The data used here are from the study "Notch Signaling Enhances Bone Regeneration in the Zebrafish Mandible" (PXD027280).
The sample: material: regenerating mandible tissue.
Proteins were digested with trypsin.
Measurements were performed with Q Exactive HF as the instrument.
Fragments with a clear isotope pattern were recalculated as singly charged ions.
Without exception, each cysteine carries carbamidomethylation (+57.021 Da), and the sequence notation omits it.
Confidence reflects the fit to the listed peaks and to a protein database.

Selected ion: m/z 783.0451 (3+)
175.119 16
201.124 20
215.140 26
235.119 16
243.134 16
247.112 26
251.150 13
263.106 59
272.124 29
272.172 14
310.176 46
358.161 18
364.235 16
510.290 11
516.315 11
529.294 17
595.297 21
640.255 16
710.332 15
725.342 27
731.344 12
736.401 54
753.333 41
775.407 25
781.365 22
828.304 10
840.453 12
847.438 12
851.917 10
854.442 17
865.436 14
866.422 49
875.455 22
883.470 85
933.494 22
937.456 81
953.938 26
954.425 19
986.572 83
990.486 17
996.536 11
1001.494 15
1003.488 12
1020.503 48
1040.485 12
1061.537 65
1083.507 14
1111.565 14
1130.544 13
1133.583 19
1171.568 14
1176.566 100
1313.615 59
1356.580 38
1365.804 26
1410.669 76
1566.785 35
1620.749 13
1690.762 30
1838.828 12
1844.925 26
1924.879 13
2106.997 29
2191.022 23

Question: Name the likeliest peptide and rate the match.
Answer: GVDACHLLAPHN[Deamidated]ADFAFSLYK
Reliability: near certain, 99%

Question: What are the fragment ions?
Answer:
* 201.124 = internal SL
* 235.119 = internal PH
* 251.150 = internal HL
* 272.124 = b_3
* 310.176 = y_2
* 364.235 = internal HLL
* 510.290 = y_4
* 640.255 = b_6
* 725.342 = a_7
* 753.333 = b_7
* 854.442 = y_15^2
* 866.422 = b_8
* 875.455 = y_7
* 937.456 = b_9
* 953.938 = b_18-H2O^2
* 954.425 = b_18-NH3^2
* 990.486 = y_8
* 1061.537 = y_9
* 1171.568 = b_11
* 1176.566 = y_10
* 1313.615 = y_11
* 1410.669 = y_12
* 1690.762 = b_16
* 1844.925 = y_16
* 1924.879 = b_18
* 2191.022 = y_19

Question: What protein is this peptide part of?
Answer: Serine (Or cysteine) proteinase inhibitor, clade A (Alpha-1 antiproteinase, antitrypsin), member 1, like precursor (serpina1l, A0A8N7V0N1), residues 59 to 79 (not unique: other genes encoding it, 1).

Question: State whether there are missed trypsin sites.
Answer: Count: 0.

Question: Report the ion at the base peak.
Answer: m/z 1176.566 is identified as y_10, representing the last 10 residues (NADFAFSLYK), charge 1+.

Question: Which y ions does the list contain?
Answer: y2, y4, y7, y8, y9, y10, y11, y12, y15, y16 and y19.